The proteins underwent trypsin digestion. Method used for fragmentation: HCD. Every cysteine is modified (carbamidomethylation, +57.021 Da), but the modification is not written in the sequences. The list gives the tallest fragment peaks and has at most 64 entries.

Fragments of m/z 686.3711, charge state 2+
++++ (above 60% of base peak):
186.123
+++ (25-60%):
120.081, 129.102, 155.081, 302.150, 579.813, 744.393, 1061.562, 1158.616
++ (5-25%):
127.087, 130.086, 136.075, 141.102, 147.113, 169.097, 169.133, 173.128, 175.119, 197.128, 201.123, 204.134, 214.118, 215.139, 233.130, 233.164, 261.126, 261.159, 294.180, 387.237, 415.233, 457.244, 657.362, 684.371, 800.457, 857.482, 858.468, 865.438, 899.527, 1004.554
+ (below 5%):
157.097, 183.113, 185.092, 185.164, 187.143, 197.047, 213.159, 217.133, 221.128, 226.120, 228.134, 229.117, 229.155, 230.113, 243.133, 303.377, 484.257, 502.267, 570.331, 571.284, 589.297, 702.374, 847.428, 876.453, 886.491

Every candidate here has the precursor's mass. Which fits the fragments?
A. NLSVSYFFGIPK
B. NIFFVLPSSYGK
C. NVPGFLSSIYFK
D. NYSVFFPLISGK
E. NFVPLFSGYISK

C.

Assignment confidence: firm
Peak assignments: 186.123 a2; 1158.616 y10; 579.813 y10++; 120.081 Imm-F; 744.393 y6; 129.102 y1-H2O; 155.081 internal PG; 1061.562 y9; 302.150 internal PGF; 136.075 Imm-Y; 857.482 y7; 214.118 b2; 1004.554 y8; 147.113 y1; 457.244 y3; 127.087 internal PG-CO; 294.180 y2; 130.086 y1-NH3; 415.233 internal PGFL; 657.362 y5; 261.159 internal FL; 201.123 internal LS; 233.164 internal FL-CO; 173.128 internal LS-CO; 197.128 internal VP; 169.133 internal VP-CO; 502.267 internal PGFLS; 183.113 internal LS-H2O; 570.331 y4; 589.297 internal PGFLSS